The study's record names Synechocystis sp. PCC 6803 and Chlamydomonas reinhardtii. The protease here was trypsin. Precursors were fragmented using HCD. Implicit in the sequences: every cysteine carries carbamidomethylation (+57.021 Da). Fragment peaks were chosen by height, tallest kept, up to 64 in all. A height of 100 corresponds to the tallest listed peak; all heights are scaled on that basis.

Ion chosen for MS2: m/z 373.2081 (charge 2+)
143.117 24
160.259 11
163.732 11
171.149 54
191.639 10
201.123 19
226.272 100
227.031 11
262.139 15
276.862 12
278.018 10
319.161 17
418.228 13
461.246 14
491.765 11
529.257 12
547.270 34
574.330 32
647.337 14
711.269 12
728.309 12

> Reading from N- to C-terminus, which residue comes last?
Lysine, i.e. K.

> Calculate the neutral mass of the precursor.
744.402 Da, from (m/z − 1.00728) × 2.

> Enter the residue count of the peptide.
7 residues long.

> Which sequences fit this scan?
VVEVGDK (confidence 0.98)

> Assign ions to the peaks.
| m/z | ion |
|---|---|
| 171.149 | a2 |
| 262.139 | y2 |
| 319.161 | y3 |
| 418.228 | y4 |
| 529.257 | y5-H2O |
| 547.270 | y5 |